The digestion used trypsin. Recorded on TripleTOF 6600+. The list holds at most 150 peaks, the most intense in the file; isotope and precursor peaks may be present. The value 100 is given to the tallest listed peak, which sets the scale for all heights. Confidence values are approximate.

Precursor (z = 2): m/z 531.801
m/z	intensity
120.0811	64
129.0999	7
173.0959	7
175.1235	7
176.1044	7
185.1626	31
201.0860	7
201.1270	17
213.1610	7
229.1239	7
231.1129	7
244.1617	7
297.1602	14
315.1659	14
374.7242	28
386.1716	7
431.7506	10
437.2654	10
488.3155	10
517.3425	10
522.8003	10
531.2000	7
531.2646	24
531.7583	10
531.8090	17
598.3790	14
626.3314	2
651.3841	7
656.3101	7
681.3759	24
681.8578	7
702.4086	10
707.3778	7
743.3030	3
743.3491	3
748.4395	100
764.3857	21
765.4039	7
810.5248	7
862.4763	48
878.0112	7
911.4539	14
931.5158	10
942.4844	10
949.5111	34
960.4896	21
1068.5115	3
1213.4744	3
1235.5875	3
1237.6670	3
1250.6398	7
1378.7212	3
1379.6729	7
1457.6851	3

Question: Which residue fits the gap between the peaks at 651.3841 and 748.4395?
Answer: Observed 97.0554, residue mass 97.0528, matched to proline (P).

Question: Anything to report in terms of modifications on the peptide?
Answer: No, there is none to report.

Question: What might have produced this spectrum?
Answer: ISNPYSLLR
Match confidence: 99%
Next best: none close

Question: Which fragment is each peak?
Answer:
| m/z | ion |
|---|---|
| 748.4395 | y6 |
| 862.4763 | y7 |
| 949.5111 | y8 |
| 374.7242 | y6++ |
| 201.1270 | b2 |
| 297.1602 | b3-H2O |
| 315.1659 | b3 |
| 431.7506 | y7++ |
| 488.3155 | y4 |
| 522.8003 | precursor-H2O++ |
| 931.5158 | y8-H2O |
| 651.3841 | y5 |